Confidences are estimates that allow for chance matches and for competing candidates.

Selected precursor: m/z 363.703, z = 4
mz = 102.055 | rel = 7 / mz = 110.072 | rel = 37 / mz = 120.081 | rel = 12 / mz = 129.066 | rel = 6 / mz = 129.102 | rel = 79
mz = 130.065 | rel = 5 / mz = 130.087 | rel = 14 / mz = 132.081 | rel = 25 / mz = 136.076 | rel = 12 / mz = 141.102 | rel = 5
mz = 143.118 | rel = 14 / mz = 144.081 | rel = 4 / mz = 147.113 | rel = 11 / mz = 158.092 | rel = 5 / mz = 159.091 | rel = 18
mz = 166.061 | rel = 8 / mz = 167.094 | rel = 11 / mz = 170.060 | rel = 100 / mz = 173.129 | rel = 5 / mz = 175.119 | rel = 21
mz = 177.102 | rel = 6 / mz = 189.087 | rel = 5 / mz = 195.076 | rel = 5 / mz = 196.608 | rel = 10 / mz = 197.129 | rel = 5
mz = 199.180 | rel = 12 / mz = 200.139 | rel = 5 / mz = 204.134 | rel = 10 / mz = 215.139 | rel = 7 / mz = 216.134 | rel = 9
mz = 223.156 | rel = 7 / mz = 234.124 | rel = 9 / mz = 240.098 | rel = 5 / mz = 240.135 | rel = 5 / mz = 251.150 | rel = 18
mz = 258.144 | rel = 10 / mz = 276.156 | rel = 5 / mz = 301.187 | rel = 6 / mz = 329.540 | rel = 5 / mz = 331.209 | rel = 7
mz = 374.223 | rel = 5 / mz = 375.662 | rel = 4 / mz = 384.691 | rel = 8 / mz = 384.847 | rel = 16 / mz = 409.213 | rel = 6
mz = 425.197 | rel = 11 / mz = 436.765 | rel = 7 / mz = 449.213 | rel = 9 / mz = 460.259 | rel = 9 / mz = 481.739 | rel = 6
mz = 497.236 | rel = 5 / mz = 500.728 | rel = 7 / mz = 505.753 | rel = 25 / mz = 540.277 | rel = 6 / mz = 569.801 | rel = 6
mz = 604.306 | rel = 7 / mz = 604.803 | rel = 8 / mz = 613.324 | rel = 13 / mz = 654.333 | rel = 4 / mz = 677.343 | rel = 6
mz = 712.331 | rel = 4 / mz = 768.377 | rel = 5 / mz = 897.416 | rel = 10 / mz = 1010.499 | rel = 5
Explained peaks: y1+ at 175.119; y3+ at 331.209; y4+ at 460.259; y5+ at 654.333; y6+ at 768.377; y6++ at 384.691; y7+ at 897.416; y7++ at 449.213; y8+ at 1010.499; y8++ at 505.753; y9++ at 569.801; y10++ at 613.324; y10+++ at 409.213; y1-NH3+ at 158.092; y8-NH3++ at 497.236; y10-H2O++ at 604.306; y10-NH3++ at 604.803; a2+ at 199.180; immonium E at 102.055; immonium H at 110.072
Proposed peptide: IISKIENH(cam)EGVR
Assignment confidence: more likely than not
Not ruled out: IISKIENHE(cam)GVR (less likely)
Observed mass: 1450.783 Da

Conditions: The origin of the sample is Equus caballus. The study examines how the proteome and transcriptome of the equine embryo change during maternal recognition of pregnancy. Embryos were collected by uterine flushing from mares on days 10 to 13 after ovulation, and proteins were compared mainly between small (≤5 mm) and large (≥7 mm) embryos. Recorded for this sample: material: embryo (conceptus). Proteolysis: trypsin. Peptides were fragmented with HCD and the spectra were recorded on Q Exactive HF.